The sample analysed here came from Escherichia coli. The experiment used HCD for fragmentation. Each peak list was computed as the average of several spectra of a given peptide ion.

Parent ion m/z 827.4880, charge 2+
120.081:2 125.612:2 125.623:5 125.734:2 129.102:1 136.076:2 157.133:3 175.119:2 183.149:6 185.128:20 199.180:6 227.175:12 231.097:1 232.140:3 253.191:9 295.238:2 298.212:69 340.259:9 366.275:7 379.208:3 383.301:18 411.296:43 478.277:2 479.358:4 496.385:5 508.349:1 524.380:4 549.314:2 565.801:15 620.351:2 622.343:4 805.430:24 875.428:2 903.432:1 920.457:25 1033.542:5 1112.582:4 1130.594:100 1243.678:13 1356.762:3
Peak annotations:
y1 +R	175.119
y2 +G	232.140
y3 +F	379.208
y4 +V	478.277
y5 +A	549.314
y6 +A	620.351
y8 +GQ	805.430
y9 +N[Deamidated]	920.457
y10 +L	1033.542
y11 +P	1130.594
y11++	565.801
y12 +L	1243.678
y12++	622.343
y13 +L	1356.762
b2 +IA	185.128
b3 +L	298.212
b4 +L	411.296
b5 +L	524.380
y9-NH3	903.432
a2	157.133
a4	383.301
a5	496.385
int(LL-CO)	199.180
int(LL)	227.175
int(LLL)	340.259
F immonium	120.081
Match: IALLLPLN[Deamidated]GQAAVFGR
Confidence in the match: 0.99
Other possibilities: -
Modifications: deamidation on N8 | Molecular formula: C77H128N20O20 | Monoisotopic mass: 1652.9614 Da | Bond coverage: 13 of 15 | Organism: Escherichia coli